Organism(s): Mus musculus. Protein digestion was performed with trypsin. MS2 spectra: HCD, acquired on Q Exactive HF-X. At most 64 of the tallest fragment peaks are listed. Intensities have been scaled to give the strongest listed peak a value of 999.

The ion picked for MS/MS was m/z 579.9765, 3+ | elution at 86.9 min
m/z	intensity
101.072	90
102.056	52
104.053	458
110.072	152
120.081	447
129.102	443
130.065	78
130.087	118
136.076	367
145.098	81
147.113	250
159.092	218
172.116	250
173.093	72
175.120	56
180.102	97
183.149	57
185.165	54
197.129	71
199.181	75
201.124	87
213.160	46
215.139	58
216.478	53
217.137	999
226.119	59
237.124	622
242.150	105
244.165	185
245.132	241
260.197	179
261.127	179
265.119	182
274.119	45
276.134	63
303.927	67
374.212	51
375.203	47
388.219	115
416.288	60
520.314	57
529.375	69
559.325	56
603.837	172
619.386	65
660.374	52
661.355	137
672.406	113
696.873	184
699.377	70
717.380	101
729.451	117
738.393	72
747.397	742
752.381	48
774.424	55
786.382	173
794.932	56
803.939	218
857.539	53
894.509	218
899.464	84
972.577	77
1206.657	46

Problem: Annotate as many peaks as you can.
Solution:
| m/z | ion |
|---|---|
| 147.113 | y1 +K |
| 260.197 | y2 +L |
| 416.288 | y4 +GV |
| 529.375 | y5 +L |
| 729.451 | y7 +AE |
| 857.539 | y8 +K |
| 972.577 | y9 +D |
| 603.837 | y11++ +SF |
| 661.355 | y12++ +D |
| 696.873 | y13++ +A |
| 747.397 | y14++ +T |
| 803.939 | y15++ +L |
| 245.132 | b2 +ML |
| 129.102 | y1-H2O |
| 130.087 | y1-NH3 |
| 738.393 | y14-H2O++ |
| 794.932 | y15-H2O++ |
| 217.137 | a2 |
| 145.098 | int TA-CO |
| 173.093 | int TA |
| 185.165 | int VL-CO |
| 197.129 | int LT-H2O |
| 213.160 | int VL |
| 215.139 | int LT |
| 102.056 | immonium E |
| 104.053 | immonium M |
| 120.081 | immonium F |

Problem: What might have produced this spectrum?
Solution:
- MLTADSFDKAELGVLK, near certain, 99%
Probable co-eluting peptide: IM[Oxidation]LPWDPSGK/2 at m/z 580.30, with b2 261.127, b3 374.212, y4 388.219, y7 786.382, y8 899.464